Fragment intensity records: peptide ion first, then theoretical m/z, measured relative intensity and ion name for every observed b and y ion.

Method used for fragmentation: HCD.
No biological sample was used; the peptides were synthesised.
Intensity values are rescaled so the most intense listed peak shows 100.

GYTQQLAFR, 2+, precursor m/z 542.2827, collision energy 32
(175.12, 23)[y1] (221.09, 37)[b2] (322.14, 13)[b3] (322.19, 31)[y2] (381.72, 3)[y6^2]
(393.22, 60)[y3] (432.24, 4)[y7^2] (450.20, 2)[b4] (506.31, 68)[y4] (578.26, 2)[b5]
(634.37, 100)[y5] (762.43, 49)[y6] (863.47, 58)[y7]

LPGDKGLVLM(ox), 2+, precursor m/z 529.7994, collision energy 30
(166.05, 46)[y1] (211.14, 5)[b2] (279.14, 31)[y2] (378.21, 3)[y3] (383.19, 1)[b4]
(390.73, 4)[b8^2] (447.28, 2)[b9^2] (473.26, 100)[y9^2] (511.29, 2)[b5] (568.31, 5)[b6]
(676.41, 2)[y6] (681.39, 6)[b7] (780.46, 31)[b8] (791.43, 2)[y7] (848.45, 17)[y8]
(893.55, 15)[b9] (945.51, 13)[y9]

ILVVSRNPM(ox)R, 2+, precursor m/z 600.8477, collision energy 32
(175.12, 83)[y1] (227.18, 100)[b2] (326.24, 35)[b3] (419.21, 14)[y3] (425.31, 5)[b4]
(438.23, 5)[y7^2] (487.76, 8)[y8^2] (533.25, 11)[y4] (544.31, 6)[y9^2] (668.45, 18)[b6]
(776.38, 5)[y6] (782.49, 12)[b7] (1026.58, 17)[b9]

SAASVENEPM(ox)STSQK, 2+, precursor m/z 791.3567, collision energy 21
(147.11, 6)[y1] (159.08, 6)[b2] (230.11, 9)[b3] (275.17, 4)[y2] (317.15, 12)[b4]
(362.20, 22)[y3] (416.21, 19)[b5] (463.25, 7)[y4] (545.26, 16)[b6] (550.28, 12)[y5]
(583.75, 2)[y10^2] (633.29, 8)[y11^2] (659.30, 9)[b7] (676.80, 26)[y12^2] (697.32, 1)[y6]
(712.32, 31)[y13^2] (788.34, 36)[b8] (794.37, 100)[y7] (923.41, 23)[y8] (1032.43, 6)[b10]
(1037.46, 41)[y9] (1119.46, 2)[b11] (1166.50, 67)[y10] (1220.51, 8)[b12] (1265.57, 14)[y11]
(1352.60, 6)[y12] (1435.60, 2)[b14]

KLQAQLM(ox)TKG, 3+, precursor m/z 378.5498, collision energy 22
(185.63, 6)[b3^2] (204.13, 11)[y2] (221.14, 2)[b4^2] (226.61, 5)[y4^2] (242.19, 10)[b2]
(283.15, 22)[y5^2] (285.17, 18)[b5^2] (305.18, 35)[y3] (341.72, 5)[b6^2] (347.18, 5)[y6^2]
(370.24, 48)[b3] (382.70, 9)[y7^2] (415.23, 1)[b7^2] (441.28, 48)[b4] (446.73, 2)[y8^2]
(452.22, 100)[y4] (565.30, 85)[y5] (569.34, 49)[b5] (682.42, 12)[b6] (693.36, 6)[y6]
(764.40, 1)[y7]

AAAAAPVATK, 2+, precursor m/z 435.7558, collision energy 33
(143.08, 94)[b2] (147.11, 12)[y1] (214.12, 49)[b3] (248.16, 13)[y2] (258.16, 16)[y5^2]
(285.16, 15)[b4] (293.68, 6)[y6^2] (319.20, 33)[y3] (356.19, 1)[b5] (418.27, 7)[y4]
(515.32, 100)[y5] (586.36, 54)[y6] (657.39, 49)[y7] (728.43, 53)[y8] (799.47, 5)[y9]

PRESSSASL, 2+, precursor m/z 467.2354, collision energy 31
(132.10, 55)[y1] (219.13, 66)[y2] (254.16, 7)[b2] (279.14, 2)[b5^2] (290.17, 2)[y3]
(322.65, 3)[b6^2] (358.17, 3)[b7^2] (383.20, 2)[b3] (401.69, 8)[b8^2] (470.24, 5)[b4]
(557.27, 12)[b5] (644.30, 40)[b6] (715.34, 100)[b7] (802.37, 41)[b8]

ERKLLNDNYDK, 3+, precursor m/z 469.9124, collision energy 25
(147.11, 37)[y1] (262.14, 11)[y2] (264.17, 3)[b4^2] (286.15, 2)[b2] (320.71, 11)[b5^2]
(377.73, 5)[b6^2] (384.66, 2)[y6^2] (414.25, 6)[b3] (425.20, 10)[y3] (435.25, 26)[b7^2]
(441.20, 3)[y7^2] (492.27, 10)[b8^2] (527.33, 10)[b4] (539.25, 24)[y4] (573.80, 8)[b9^2]
(631.31, 100)[b10^2] (640.41, 10)[b5] (654.27, 26)[y5] (754.46, 3)[b6] (768.32, 31)[y6]
(869.48, 3)[b7] (881.40, 5)[y7]